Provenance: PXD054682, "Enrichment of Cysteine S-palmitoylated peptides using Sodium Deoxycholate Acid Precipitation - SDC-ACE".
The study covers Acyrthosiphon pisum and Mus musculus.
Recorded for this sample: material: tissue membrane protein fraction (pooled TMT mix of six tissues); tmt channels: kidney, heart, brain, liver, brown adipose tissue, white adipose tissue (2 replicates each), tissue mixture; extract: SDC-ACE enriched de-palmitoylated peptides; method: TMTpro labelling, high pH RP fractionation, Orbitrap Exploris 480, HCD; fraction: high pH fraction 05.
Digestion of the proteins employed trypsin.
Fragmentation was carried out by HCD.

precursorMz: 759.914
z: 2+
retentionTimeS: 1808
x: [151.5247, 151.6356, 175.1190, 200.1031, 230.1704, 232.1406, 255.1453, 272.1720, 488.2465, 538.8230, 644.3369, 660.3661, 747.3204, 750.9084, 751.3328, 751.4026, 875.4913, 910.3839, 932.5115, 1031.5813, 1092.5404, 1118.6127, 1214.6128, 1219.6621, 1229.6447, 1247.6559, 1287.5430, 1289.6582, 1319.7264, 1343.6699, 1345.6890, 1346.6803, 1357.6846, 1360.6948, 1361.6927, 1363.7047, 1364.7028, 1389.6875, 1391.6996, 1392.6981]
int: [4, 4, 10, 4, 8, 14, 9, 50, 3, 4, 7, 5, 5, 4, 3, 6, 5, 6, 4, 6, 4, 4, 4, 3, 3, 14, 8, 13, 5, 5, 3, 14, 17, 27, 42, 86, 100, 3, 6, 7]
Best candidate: AQNEK(+304.21)GVSEPR - 0.99
Theoretical neutral mass: 1517.8123 Da
Protein: Titin (Ttn, A2ASS6)
Organism: Mus musculus
Identified fragments: 175.1190 (y1 +R); 272.1720 (y2 +P); 488.2465 (y4 +SE); 644.3369 (y6 +GV); 538.8230 (y7++ +K(+304.21)); 1319.7264 (y9 +NE); 660.3661 (y9++); 200.1031 (b2 +AQ); 875.4913 (b5 +NEK(+304.21)); 932.5115 (b6 +G); 1031.5813 (b7 +V); 1118.6127 (b8 +S); 1247.6559 (b9 +E); 255.1453 (y2-NH3); 1229.6447 (b9-H2O); 1219.6621 (a9); 750.9084 (p-H2O++); 751.4026 (p-NH3++)